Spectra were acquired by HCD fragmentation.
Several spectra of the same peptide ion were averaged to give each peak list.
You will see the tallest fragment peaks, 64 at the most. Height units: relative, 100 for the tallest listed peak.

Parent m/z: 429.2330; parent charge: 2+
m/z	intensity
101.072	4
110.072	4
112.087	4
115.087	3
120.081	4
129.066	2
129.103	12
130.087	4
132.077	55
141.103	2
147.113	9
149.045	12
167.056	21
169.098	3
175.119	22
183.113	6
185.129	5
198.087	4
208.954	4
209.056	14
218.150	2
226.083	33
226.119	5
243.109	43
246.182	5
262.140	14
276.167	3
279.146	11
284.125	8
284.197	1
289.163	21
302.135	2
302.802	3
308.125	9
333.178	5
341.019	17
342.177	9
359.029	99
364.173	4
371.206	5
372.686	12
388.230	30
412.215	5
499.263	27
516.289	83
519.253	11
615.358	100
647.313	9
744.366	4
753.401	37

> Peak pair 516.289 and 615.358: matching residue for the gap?
The observed gap, 99.069, agrees with the residue mass of valine (V), 99.068.

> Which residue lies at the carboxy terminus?
Residue: arginine (R).

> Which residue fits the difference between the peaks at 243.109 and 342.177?
A residue mass of 99.068, that of valine (V), matches the observed gap of 99.068.

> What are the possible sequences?
NQVQVNR
ID confidence: 0.99
Could also be: n/a

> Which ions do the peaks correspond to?
- y5, 615.358
- y4, 516.289
- b2, 243.109
- b2-NH3, 226.083
- y3, 388.230
- y4-NH3, 499.263
- y1, 175.119
- y2, 289.163
- b3, 342.177
- y3-NH3, 371.206
- Q immonium, 101.072
- R-NH3 immonium, 112.087

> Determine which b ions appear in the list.
b2 and b3.

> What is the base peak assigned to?
m/z 615.358 is due to y5, that is, the last 5 residues (VQVNR), charge 1+.

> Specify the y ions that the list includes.
y1, y2, y3, y4 and y5.